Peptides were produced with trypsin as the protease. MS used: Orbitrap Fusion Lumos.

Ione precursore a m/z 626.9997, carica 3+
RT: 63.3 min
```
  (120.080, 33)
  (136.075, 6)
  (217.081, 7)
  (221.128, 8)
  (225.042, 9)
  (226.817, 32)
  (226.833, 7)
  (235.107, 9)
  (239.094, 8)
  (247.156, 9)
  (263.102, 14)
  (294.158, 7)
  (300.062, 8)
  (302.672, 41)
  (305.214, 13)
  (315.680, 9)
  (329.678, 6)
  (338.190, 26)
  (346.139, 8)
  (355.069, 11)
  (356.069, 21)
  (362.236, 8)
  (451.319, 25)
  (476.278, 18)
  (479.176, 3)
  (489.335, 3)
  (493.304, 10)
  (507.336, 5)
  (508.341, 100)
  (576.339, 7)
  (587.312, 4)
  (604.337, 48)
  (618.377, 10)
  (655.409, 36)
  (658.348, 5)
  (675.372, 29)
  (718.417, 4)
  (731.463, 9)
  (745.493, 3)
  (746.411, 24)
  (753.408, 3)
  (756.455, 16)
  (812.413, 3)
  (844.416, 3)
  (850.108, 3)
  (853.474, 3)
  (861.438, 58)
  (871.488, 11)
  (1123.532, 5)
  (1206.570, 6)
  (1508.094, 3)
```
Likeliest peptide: [TMTpro]-GNQAADFDTFGK[TMTpro]
Certainty: 0.99
Modified residues: a TMTpro tag on the N-terminus and a TMTpro tag on K12; Formula: C71[13C]14H129N17[15N]4O26; Calculated mass: 1877.9769 Da; Intensity explained: 65%; Bonds covered: 11 of 11; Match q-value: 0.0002; Neutral mass: 1877.977 Da; Order not shown by the fragments: none
Identified fragments:
- y1, 451.319
- y2, 508.341
- y3, 655.409
- y4, 756.455
- y5, 871.488
- b1, 362.236
- b2, 476.278
- b3, 604.337
- b4, 675.372
- b5, 746.411
- b6, 861.438
- b8, 1123.532
- y5-H2O, 853.474
- b3-NH3, 587.312
- b4-NH3, 658.348
- b6-NH3, 844.416
- b9-H2O, 1206.570
- a3, 576.339
- a5, 718.417
- internal-DT, 217.081
- internal-DF-CO, 235.107
- internal-DF, 263.102
- internal-DFDT, 479.176
- immonium F, 120.080
- whole tag, 305.214